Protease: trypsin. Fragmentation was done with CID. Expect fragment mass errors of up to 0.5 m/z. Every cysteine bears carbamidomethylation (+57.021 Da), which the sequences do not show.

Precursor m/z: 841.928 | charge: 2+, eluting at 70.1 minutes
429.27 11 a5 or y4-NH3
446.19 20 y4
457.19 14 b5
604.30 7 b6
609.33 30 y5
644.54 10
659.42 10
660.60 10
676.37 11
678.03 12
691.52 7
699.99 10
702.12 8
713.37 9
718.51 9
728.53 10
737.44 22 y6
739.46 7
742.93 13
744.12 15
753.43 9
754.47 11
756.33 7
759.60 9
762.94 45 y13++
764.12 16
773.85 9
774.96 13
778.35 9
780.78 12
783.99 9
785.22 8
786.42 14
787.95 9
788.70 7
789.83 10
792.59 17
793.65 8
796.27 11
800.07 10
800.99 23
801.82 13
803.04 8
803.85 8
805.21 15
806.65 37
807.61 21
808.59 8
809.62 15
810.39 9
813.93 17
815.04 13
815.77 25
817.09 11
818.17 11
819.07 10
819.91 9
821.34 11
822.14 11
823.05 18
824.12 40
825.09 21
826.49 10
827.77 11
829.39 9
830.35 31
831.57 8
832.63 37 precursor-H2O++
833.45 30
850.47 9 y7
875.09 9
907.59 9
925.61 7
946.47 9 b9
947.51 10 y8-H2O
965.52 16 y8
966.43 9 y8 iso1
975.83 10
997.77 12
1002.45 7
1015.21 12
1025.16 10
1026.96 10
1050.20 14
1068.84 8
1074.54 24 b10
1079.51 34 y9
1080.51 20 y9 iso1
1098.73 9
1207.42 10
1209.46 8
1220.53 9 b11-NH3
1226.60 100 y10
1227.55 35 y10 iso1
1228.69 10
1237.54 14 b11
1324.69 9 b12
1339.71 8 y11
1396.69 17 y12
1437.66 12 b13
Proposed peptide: SAQGIFNDLQYSLAR
P(correct): 99%
Modifications: none
Chemical formula: C74H115N21O24
Calculated monoisotopic mass: 1681.8424 Da
Explained intensity: 36%
Backbone bonds with an ion: 12 of 14
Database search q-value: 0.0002